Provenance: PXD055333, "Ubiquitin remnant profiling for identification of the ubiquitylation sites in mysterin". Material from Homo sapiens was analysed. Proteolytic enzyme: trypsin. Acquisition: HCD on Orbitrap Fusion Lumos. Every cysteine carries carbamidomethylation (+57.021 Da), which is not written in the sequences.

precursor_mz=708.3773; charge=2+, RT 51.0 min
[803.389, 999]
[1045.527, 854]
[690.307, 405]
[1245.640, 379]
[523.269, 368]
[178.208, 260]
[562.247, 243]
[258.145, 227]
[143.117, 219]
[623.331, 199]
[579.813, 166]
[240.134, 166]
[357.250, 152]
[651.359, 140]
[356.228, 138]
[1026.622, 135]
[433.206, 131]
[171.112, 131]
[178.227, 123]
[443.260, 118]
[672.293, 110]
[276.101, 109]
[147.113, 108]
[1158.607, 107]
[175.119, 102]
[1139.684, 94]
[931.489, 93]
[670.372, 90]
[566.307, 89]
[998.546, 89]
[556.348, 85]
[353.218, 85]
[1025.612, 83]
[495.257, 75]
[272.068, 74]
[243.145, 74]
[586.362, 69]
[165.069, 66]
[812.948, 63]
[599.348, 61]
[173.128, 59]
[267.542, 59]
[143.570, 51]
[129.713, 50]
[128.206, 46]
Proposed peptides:
- GISIK(+114.04)LQEEER - firm
Modified residues: a diglycine remnant of ubiquitin on K5; Chemical formula: C59H102N18O22; Theoretical neutral mass: 1414.7416 Da; Precursor mass error: -1.1 ppm; Backbone bonds with an ion: 8 of 10; Protein match: Small ribosomal subunit protein eS17 (RPS17, P08708); Position in protein: 68-78; Organism: Homo sapiens; Residues whose order the peaks leave open: G1-I2
Fragment ions: y1 (175.119), y3 (433.206), y4 (562.247), y5 (690.307), y6 (803.389), y7 (1045.527), y7²⁺ (523.269), y8 (1158.607), y8²⁺ (579.813), y9 (1245.640), y9²⁺ (623.331), b2 (171.112), b3 (258.145), y5-H2O (672.293), b3-H2O (240.134), b4-H2O (353.218), a2 (143.117), int(IK(+114.04)) (356.228), int(SIK(+114.04)) (443.260), int(ISIK(+114.04)) (556.348)